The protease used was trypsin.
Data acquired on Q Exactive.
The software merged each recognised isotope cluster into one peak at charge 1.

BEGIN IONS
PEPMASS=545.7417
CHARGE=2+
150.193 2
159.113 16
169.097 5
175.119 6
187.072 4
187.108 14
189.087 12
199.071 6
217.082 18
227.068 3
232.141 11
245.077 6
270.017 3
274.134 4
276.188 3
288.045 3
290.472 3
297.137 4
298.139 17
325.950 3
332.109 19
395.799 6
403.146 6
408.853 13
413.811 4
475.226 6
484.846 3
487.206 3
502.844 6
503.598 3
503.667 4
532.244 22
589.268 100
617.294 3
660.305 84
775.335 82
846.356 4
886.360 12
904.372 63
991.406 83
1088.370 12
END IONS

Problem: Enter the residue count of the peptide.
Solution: 11 residues long.

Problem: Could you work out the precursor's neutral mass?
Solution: 1089.469 Da = 2 × (m/z − 1.00728).

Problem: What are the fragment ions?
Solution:
- y1 +R, 175.119
- y2 +G, 232.141
- y4 +NE, 475.226
- y5 +G, 532.244
- y6 +G, 589.268
- y7 +A, 660.305
- y8 +D, 775.335
- y9 +E, 904.372
- y10 +S, 991.406
- b2 +VS, 187.108
- y9-H2O, 886.360
- y10-H2O^2, 487.206
- b2-H2O, 169.097
- b3-H2O, 298.139
- a2, 159.113
- internal-DA, 187.072
- internal-SE-CO, 189.087
- internal-SE-H2O, 199.071
- internal-SE, 217.082
- internal-ED-H2O, 227.068
- internal-ED, 245.077
- internal-SED, 332.109
- internal-SEDA, 403.146

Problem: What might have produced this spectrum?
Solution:
- VSEDAGGNEGR [secure, 99%]

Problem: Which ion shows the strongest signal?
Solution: The peak at m/z 589.268 belongs to y6, i.e. the last 6 residues (GGNEGR), charge 1+.

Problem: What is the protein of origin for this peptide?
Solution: Eukaryotic translation initiation factor 3 subunit B (EIF3B, P55884), residues 124 to 134.